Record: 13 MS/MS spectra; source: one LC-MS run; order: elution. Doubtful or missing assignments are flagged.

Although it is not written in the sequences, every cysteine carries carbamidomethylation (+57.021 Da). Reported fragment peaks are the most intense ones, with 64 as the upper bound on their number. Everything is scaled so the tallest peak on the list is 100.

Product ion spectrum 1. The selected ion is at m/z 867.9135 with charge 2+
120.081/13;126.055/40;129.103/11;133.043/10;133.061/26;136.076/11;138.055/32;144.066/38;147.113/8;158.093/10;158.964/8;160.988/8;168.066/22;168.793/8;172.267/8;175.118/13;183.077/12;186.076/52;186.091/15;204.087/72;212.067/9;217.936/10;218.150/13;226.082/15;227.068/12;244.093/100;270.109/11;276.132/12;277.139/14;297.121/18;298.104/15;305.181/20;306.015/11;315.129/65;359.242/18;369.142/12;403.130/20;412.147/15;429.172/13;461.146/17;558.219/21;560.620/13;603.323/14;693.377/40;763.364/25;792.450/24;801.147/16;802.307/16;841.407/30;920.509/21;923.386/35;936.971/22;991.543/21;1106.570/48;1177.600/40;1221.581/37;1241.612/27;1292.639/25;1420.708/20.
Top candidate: DQANEAN[+0.9840]AQVSSLTSAK - high, 99%
Monoisotopic mass: 1733.8068 Da
Intensity explained: 41%
Stretches of unproven order: D1-Q2, S11-T14
Matched peaks: y1-H2O at 129.103 | y1 at 147.113 | y2 at 218.150 | b2-H2O at 226.082 | b2-NH3 at 227.068 | b2 at 244.093 | b3-H2O at 297.121 | b3-NH3 at 298.104 | y3 at 305.181 | b3 at 315.129 | b4-NH3 at 412.147 | b4 at 429.172 | b5 at 558.219 | y7 at 693.377 | y8 at 792.450 | y9 at 920.509 | y10 at 991.543 | y11 at 1106.570 | y12 at 1177.600 | y14 at 1420.708

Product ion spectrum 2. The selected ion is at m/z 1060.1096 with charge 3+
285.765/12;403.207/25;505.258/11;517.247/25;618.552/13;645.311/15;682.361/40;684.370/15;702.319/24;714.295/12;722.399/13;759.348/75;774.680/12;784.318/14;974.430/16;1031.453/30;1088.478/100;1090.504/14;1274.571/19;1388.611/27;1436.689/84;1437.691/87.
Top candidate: SDSGSGQGGWGGQQGGNSNAGGWGGSQGGQNGGGGR picked at isotope +1 - medium, 70%; alternatively SDSGSGQGGWGGQQGGN[+0.9840]SNAGGWGGSQGGQNGGGGR - very low, 5%; alternatively SDSGSGQGGWGGQQGGNSN[+0.9840]AGGWGGSQGGQNGGGGR - very low, 5%
The 1 Da shift has two readings: isotope or deamidation.
Matched peaks (best match): y5 at 403.207 | y6 at 517.247 | y7 at 645.311 | y8 at 702.319 | y9 at 759.348 | y11 at 974.430 | y12 at 1031.453 | y13 at 1088.478 | y14 at 1274.571 | y16 at 1388.611

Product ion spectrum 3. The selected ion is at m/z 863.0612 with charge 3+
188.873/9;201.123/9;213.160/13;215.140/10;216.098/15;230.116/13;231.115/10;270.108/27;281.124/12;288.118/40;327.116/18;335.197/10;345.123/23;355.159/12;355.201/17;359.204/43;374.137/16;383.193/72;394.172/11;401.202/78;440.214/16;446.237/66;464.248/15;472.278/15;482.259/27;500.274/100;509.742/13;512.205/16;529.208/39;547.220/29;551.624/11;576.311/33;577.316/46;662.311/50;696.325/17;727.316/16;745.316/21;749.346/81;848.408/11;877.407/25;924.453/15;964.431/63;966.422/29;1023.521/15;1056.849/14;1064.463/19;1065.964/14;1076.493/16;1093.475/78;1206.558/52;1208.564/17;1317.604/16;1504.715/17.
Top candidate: PSCTTPTYGVSTQLESQSSESPSR picked at isotope +1 - high, 99%
Monoisotopic mass: 2585.1551 Da
Intensity explained: 51%
Stretches of unproven order: P1-C3, P6-T7, Y8-V10, S11-Q13, S19-E20, P22-R24
Matched peaks: SQ internal at 216.098 | TQ internal at 230.116 | b3-H2O at 327.116 | b3 at 345.123 | y3 at 359.204 | TTPT internal at 401.202 | y4 at 446.237 | b5-H2O at 529.208 | b5 at 547.220 | y6 at 662.311 | b7-H2O at 727.316 | b7 at 745.316 | y7 at 749.346 | y8 at 877.407 | y9 at 964.431 | b10 at 1064.463 | y10 at 1093.475 | y11 at 1206.558 | y12-NH3 at 1317.604

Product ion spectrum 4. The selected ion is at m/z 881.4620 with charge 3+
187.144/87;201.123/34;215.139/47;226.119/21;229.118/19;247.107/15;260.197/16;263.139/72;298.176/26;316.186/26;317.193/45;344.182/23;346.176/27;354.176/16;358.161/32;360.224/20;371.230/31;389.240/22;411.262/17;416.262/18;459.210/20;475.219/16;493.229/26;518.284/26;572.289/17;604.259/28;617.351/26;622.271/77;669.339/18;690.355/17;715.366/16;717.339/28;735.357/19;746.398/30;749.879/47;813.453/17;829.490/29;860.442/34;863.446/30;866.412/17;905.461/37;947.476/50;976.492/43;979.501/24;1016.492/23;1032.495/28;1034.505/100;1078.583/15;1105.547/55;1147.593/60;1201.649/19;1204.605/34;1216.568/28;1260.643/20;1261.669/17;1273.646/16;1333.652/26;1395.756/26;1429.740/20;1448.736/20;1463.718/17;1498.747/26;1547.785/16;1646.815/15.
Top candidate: VSLAQNSLVGSYCILSSNGCLVAAR picked at isotope +3 - fairly high, 90%
Monoisotopic mass: 2638.3207 Da
Intensity explained: 22%
Stretches of unproven order: V1-A4, Q5-L8, V9-I14, G19-L21, A23-R25
Matched peaks: y3 at 317.193 | b4 at 371.230 | y4 at 416.262 | y7 at 746.398 | b8 at 813.453 | y8 at 860.442 | y9 at 947.476 | y10-H2O at 1016.492 | y10 at 1034.505 | y11 at 1147.593

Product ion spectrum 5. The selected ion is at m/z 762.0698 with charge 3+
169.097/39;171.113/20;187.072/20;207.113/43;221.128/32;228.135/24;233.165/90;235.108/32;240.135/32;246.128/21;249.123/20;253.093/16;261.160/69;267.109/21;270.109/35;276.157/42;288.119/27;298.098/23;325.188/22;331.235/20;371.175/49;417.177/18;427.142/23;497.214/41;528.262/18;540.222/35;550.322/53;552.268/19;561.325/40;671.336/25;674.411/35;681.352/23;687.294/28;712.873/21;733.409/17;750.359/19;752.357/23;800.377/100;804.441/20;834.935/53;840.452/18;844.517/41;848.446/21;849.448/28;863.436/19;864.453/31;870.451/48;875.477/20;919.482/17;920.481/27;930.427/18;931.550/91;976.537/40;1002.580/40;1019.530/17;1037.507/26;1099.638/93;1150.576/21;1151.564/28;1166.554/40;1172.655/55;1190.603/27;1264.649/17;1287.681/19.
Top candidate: IFICHEPWTPASGLLTEALK picked at isotope +1 - high, 99%
Monoisotopic mass: 2282.1769 Da
Intensity explained: 38%
Stretches of unproven order: I1-F2, I3-H5, P7-T9, G13-L14, T16-E17, A18-K20
Matched peaks: a2 at 233.165 | b2 at 261.160 | y3 at 331.235 | CHE internal at 427.142 | ICHE internal at 540.222 | y11(2+) at 550.322 | y5 at 561.325 | b5 at 671.336 | y6 at 674.411 | y14-H2O(2+) at 733.409 | b6 at 800.377 | y8 at 844.517 | y9 at 931.550 | y10 at 1002.580 | y11 at 1099.638 | b9-H2O at 1166.554

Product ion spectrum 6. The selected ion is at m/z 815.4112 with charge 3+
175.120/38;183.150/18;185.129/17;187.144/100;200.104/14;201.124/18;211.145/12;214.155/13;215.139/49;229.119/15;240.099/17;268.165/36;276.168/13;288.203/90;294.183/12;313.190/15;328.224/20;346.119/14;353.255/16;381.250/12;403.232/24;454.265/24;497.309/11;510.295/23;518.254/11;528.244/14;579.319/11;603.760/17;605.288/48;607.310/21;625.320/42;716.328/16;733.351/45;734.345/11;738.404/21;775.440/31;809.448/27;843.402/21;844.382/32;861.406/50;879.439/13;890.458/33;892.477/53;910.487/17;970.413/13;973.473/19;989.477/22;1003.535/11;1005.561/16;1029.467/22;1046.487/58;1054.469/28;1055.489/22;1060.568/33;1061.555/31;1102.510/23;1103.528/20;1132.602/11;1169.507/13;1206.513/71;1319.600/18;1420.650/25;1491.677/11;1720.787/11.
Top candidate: TIPLGLEDLATLCGQQQSDDLR picked at isotope +1 - high, 99%
Monoisotopic mass: 2442.2061 Da
Intensity explained: 61%
Stretches of unproven order: T1-I2, P3-L9
Matched peaks: y1 at 175.120 | IP-CO internal at 183.150 | LA internal at 185.129 | a2 at 187.144 | DL-CO internal at 201.124 | IP internal at 211.145 | b2 at 215.139 | DL internal at 229.119 | PLG internal at 268.165 | y2 at 288.203 | b3-H2O at 294.183 | CGQ internal at 346.119 | IPLG internal at 381.250 | y3 at 403.232 | PLGLE internal at 510.295 | y4 at 518.254 | y10(2+) at 603.760 | y5 at 605.288 | PLGLED internal at 625.320 | y6-NH3 at 716.328 | y6 at 733.351 | y7-H2O at 843.402 | y7-NH3 at 844.382 | y7 at 861.406 | y8 at 989.477 | b10-H2O at 1005.561 | y9-NH3 at 1029.467 | y9 at 1046.487 | y10 at 1206.513 | y11 at 1319.600 | y12 at 1420.650 | y13 at 1491.677

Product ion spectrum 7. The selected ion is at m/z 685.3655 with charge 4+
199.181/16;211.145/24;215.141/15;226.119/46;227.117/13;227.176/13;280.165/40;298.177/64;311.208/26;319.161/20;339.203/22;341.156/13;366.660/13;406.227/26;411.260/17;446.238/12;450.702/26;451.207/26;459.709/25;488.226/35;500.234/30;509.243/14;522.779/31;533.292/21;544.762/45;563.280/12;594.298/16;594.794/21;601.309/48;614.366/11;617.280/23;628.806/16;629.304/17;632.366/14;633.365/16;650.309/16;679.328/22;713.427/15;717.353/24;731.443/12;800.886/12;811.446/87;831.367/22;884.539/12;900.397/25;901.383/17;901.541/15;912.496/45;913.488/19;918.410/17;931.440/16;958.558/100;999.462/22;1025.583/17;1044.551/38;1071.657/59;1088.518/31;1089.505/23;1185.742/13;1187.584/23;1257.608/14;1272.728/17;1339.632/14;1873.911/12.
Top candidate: ENHHVDVSVAVSTPAGLITPIIFNAH - high, 99%
Monoisotopic mass: 2737.4188 Da
Intensity explained: 56%
Peptide ends: one end was not made by the enzyme
Stretches of unproven order: E1-V5, S12-G16, P20-I21, A25-H26
Matched peaks: LI-CO internal at 199.181 | PI internal at 211.145 | IT internal at 215.141 | PAG internal at 226.119 | y2 at 227.117 | LI internal at 227.176 | PAGL internal at 339.203 | y3 at 341.156 | b6(2+) at 366.660 | y7(2+) at 406.227 | IFNA internal at 446.238 | b8-H2O(2+) at 450.702 | b8-H2O(2+) isotope at 451.207 | b8(2+) at 459.709 | y4 at 488.226 | b9-H2O(2+) at 500.234 | b9(2+) at 509.243 | b10(2+) at 544.762 | b11(2+) at 594.298 | y5 at 601.309 | b5 at 617.280 | b12-H2O(2+) at 628.806 | b12-NH3(2+) at 629.304 | b13-H2O(2+) at 679.328 | b16(2+) at 800.886 | y7 at 811.446 | b7 at 831.367 | b8-H2O at 900.397 | b8-NH3 at 901.383 | y8 at 912.496 | p(3+) at 913.488 | b8 at 918.410 | b9-H2O at 999.462 | y9 at 1025.583 | b10 at 1088.518 | b11 at 1187.584

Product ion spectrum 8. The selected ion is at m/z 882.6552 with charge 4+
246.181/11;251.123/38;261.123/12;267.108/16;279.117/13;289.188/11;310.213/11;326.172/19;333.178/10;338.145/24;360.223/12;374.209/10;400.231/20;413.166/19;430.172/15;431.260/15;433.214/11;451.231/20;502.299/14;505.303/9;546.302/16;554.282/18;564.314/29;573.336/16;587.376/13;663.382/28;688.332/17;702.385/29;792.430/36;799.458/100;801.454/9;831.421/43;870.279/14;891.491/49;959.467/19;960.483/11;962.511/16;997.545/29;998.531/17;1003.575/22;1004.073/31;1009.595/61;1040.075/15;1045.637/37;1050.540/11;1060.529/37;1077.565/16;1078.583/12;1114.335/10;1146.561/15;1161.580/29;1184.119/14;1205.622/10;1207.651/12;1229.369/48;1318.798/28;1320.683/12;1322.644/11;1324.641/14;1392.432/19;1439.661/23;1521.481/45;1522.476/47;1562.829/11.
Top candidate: DDEDEEHDEDYEPEGEFKPVIPLPDLVEVK picked at isotope +1 - fairly high, 90%
Monoisotopic mass: 3525.5835 Da
Intensity explained: 40%
Stretches of unproven order: D1-H7, D8-E9, P13-K18, P19-I21, P22-L23, P24-D25, L26-E28, V29-K30
Matched peaks: y2 at 246.181 | PVI internal at 310.213 | LPD internal at 326.172 | y7(2+) at 400.231 | EPEG internal at 413.166 | y9(2+) at 505.303 | PDLVE internal at 554.282 | y5 at 587.376 | PEGEFK internal at 688.332 | y7 at 799.458 | b7 at 870.279 | y18(2+) at 1003.575 | y18(2+) isotope at 1004.073 | y9 at 1009.595 | b9 at 1114.335 | b10 at 1229.369 | y12 at 1318.798 | b11 at 1392.432 | b12 at 1521.481 | b12 isotope at 1522.476

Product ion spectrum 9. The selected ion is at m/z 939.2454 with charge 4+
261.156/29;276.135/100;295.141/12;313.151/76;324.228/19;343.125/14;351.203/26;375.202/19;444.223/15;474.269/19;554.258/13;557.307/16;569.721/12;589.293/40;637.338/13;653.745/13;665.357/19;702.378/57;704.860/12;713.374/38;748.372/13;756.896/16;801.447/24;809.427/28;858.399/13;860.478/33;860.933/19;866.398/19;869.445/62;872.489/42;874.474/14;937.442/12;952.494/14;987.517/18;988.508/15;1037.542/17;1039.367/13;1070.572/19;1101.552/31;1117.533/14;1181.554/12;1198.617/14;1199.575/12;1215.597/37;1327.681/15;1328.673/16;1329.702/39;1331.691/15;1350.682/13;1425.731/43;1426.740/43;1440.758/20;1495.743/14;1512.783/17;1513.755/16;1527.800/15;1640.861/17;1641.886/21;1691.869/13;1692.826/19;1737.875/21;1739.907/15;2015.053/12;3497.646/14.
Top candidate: FQVSILEQCFDKPVPLIPQSPLNNDAVIDNVNK picked at isotope +2 - high, 99%
Monoisotopic mass: 3750.9291 Da
Intensity explained: 63%
Stretches of unproven order: F1-Q2, S4-K12, P13-V14, P15-I17, P18-Q19, N30-V31, N32-K33
Matched peaks: y2 at 261.156 | b2 at 276.135 | PQS-H2O internal at 295.141 | PQS internal at 313.151 | PLI internal at 324.228 | b3 at 375.202 | b4-H2O at 444.223 | y4 at 474.269 | PLNND internal at 554.258 | b5-H2O at 557.307 | y5 at 589.293 | y6 at 702.378 | y13-NH3(2+) at 704.860 | y13(2+) at 713.374 | b12(2+) at 748.372 | y14(2+) at 756.896 | y7 at 801.447 | y16-NH3(2+) at 860.933 | y16(2+) at 869.445 | y8 at 872.489 | y9 at 987.517 | y10 at 1101.552 | y11 at 1215.597 | y12 at 1328.673 | y13 at 1425.731 | y13 isotope at 1426.740 | b25(2+) at 1440.758 | b12 at 1495.743 | y14 at 1512.783 | b14 at 1691.869 | y16 at 1737.875 | b17 at 2015.053

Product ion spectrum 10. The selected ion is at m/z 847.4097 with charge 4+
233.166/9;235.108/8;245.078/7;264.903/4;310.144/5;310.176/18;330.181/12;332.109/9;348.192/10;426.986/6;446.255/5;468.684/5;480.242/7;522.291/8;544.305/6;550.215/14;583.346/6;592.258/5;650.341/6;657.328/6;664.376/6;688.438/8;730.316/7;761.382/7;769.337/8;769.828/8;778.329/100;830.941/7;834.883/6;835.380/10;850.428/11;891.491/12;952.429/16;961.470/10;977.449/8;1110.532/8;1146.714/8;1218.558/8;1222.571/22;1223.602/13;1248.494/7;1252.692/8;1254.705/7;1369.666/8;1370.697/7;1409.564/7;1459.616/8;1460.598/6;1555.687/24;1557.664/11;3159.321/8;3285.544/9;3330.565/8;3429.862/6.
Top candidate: LPPDVAANISDEFISFLPPCHNSENYFYK picked at isotope +2 - fairly high, 90%
Monoisotopic mass: 3383.5809 Da
Intensity explained: 52%
Stretches of unproven order: L1-V5, N8-I9, S10-E12, I14-F16, P18-F27, Y28-K29
Matched peaks: SF internal at 235.108 | DE internal at 245.078 | y2 at 310.176 | FIS-H2O internal at 330.181 | SDE internal at 332.109 | FIS internal at 348.192 | PPDVA internal at 480.242 | b5 at 522.291 | y9-H2O(2+) at 592.258 | b7 at 664.376 | b8-NH3 at 761.382 | y12-H2O(2+) at 769.337 | y12-NH3(2+) at 769.828 | y12(2+) at 778.329 | y13(2+) at 834.883 | y13(2+) isotope at 835.380 | b9 at 891.491 | b12 at 1222.571 | b13 at 1369.666 | y12 at 1555.687

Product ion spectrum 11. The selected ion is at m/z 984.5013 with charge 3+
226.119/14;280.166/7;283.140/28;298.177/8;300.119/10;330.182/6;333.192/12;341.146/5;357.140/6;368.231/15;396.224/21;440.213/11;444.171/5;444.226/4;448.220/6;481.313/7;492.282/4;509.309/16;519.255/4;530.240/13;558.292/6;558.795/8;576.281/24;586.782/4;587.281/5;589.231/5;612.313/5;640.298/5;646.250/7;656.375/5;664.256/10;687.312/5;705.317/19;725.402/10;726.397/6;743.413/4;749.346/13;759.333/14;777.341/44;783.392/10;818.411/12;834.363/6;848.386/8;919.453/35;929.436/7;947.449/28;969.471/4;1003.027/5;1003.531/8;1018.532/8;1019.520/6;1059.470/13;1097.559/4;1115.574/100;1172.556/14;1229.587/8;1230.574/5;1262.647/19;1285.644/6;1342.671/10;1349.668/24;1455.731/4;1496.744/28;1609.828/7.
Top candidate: AVPSDGSYGIPQGLIFSFPVTIEGGEWK - high, 99%
Monoisotopic mass: 2950.4753 Da
Intensity explained: 77%
Peptide ends: one end was not made by the enzyme
Stretches of unproven order: A1-Y8, P11-Q12, G25-E26, W27-K28
Matched peaks: PQ internal at 226.119 | PVT-H2O internal at 280.166 | PQG internal at 283.140 | PVT internal at 298.177 | PSD internal at 300.119 | y2 at 333.192 | PSDG internal at 357.140 | GIPQ internal at 396.224 | PSDGS internal at 444.171 | y3-H2O at 444.226 | PQGLI internal at 509.309 | y4 at 519.255 | y10(2+) at 558.292 | y10(2+) isotope at 558.795 | y5 at 576.281 | PQGLIF internal at 656.375 | y6-H2O at 687.312 | y6 at 705.317 | a8 at 749.346 | b8-H2O at 759.333 | b8 at 777.341 | y7 at 818.411 | b9 at 834.363 | y8 at 919.453 | b10-H2O at 929.436 | b10 at 947.449 | y18(2+) at 1003.027 | y18(2+) isotope at 1003.531 | y9 at 1018.532 | y10-H2O at 1097.559 | y10 at 1115.574 | b12 at 1172.556 | b13 at 1229.587 | y11 at 1262.647 | b14 at 1342.671 | y12 at 1349.668 | b15 at 1455.731 | y13 at 1496.744 | y14 at 1609.828

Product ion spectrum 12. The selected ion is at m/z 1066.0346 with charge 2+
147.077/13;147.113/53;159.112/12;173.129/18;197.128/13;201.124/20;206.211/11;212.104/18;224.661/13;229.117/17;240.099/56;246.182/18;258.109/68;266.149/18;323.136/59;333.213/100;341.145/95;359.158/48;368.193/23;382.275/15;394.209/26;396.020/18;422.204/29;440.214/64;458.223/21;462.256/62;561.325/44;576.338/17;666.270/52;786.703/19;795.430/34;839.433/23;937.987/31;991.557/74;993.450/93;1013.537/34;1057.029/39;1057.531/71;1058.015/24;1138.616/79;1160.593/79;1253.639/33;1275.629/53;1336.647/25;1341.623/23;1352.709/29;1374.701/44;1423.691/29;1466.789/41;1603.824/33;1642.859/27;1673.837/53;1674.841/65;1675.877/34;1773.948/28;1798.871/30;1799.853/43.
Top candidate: EQTVADLVDFPVSFVESVK plus a sodium ion in place of a proton (+21.982 Da), site not determined - fairly high, 90%
Matched peaks: y1 at 147.113 | TV-CO internal at 173.129 | PV internal at 197.128 | TV internal at 201.124 | VE internal at 229.117 | b2-H2O at 240.099 | y2 at 246.182 | b2 at 258.109 | y3 at 333.213 | b3-H2O at 341.145 | b3 at 359.158 | b4-H2O at 440.214 | b4 at 458.223 | y4 at 462.256 | y5 at 561.325 | b6 at 666.270 | y7 at 795.430 | y9 at 991.557 | b9 at 993.450 | p-H2O(2+) at 1057.029 | p-NH3(2+) at 1057.531 | y10 at 1138.616 | y11 at 1253.639 | b12 at 1336.647 | y12 at 1352.709 | b13 at 1423.691 | y15 at 1673.837 | y15 isotope at 1674.841 | b16 at 1798.871

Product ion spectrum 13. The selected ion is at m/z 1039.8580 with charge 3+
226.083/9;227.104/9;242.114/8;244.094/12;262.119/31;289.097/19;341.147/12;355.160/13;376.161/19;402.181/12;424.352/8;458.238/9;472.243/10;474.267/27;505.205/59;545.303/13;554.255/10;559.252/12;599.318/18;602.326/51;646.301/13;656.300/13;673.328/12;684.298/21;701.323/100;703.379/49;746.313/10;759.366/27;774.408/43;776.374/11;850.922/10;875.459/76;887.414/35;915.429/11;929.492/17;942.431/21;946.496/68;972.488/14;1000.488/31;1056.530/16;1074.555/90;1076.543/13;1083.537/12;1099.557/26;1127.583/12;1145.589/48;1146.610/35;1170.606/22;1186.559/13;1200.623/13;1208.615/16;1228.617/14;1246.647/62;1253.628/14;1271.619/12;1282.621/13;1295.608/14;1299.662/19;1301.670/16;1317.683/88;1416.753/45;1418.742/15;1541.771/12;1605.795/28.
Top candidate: FNNEPVPGSPFLCQLVATAQATATGAGLER picked at isotope +1 - high, 99%
Monoisotopic mass: 3115.5397 Da
Intensity explained: 69%
Stretches of unproven order: F1-N2, P5-V6, P7-S9, P10-F11, L12-L15, G27-R30
Matched peaks: NE-H2O internal at 226.083 | EP internal at 227.104 | PGS internal at 242.114 | NE internal at 244.094 | b2 at 262.119 | CQ internal at 289.097 | NEP internal at 341.147 | b3 at 376.161 | LCQ internal at 402.181 | y4 at 474.267 | b4 at 505.205 | y5 at 545.303 | PGSPFL internal at 599.318 | y6 at 602.326 | PFLCQ internal at 646.301 | a6 at 673.328 | b6-NH3 at 684.298 | b6 at 701.323 | y7 at 703.379 | y8 at 774.408 | y9 at 875.459 | b9 at 942.431 | y10 at 946.496 | y11-H2O at 1056.530 | y11 at 1074.555 | y12-H2O at 1127.583 | y12 at 1145.589 | b11 at 1186.559 | y24(2+) at 1208.615 | y13-H2O at 1228.617 | y13 at 1246.647 | b12-NH3 at 1282.621 | y14 at 1317.683 | y15 at 1416.753

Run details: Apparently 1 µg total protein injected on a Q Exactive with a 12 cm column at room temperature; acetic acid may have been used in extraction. Digestion of the proteins employed trypsin. Fragmentation: HCD.